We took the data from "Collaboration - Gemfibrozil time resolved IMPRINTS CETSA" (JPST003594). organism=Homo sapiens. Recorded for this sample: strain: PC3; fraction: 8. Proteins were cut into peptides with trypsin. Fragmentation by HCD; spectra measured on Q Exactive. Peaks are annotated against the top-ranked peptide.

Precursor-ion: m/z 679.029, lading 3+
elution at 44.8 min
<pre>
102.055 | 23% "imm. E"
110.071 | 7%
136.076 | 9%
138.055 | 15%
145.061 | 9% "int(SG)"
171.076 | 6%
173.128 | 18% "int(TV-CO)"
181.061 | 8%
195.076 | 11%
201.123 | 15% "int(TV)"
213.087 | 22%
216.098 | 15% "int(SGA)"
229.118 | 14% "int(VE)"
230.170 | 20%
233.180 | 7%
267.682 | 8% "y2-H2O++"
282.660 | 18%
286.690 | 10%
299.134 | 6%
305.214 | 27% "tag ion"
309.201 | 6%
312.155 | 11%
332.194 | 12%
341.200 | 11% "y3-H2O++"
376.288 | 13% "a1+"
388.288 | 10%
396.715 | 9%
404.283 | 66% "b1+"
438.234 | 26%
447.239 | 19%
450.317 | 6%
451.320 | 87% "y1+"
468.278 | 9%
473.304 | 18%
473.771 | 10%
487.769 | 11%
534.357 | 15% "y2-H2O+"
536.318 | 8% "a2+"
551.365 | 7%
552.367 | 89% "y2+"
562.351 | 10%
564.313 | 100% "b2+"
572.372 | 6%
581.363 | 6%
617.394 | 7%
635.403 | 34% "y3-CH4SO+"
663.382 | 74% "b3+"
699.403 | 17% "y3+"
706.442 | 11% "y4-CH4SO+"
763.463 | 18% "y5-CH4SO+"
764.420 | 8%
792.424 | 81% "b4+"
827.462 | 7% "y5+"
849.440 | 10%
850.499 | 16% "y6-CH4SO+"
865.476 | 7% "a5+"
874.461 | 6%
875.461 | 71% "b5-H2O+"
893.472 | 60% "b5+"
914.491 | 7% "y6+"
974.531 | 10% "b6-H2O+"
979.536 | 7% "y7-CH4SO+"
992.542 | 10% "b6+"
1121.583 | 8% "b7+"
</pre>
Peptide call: (+304.21)-VC(+57.02)VETVESGAM(+15.99)TK(+304.21), secure
PTMs: a TMTpro tag on the N-terminus, carbamidomethylation on C2, oxidation on M11 and a TMTpro tag on K13
Formula: C73[13C]14H149N17[15N]4O29S2
Theoretical neutral mass: 2034.0623 Da
Backbone bonds with an ion: 11 of 12
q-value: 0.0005
Source protein: Isocitrate dehydrogenase [NADP], mitochondrial (IDH2, P48735)
Taxon: Homo sapiens
Order not shown by the fragments: G9-A10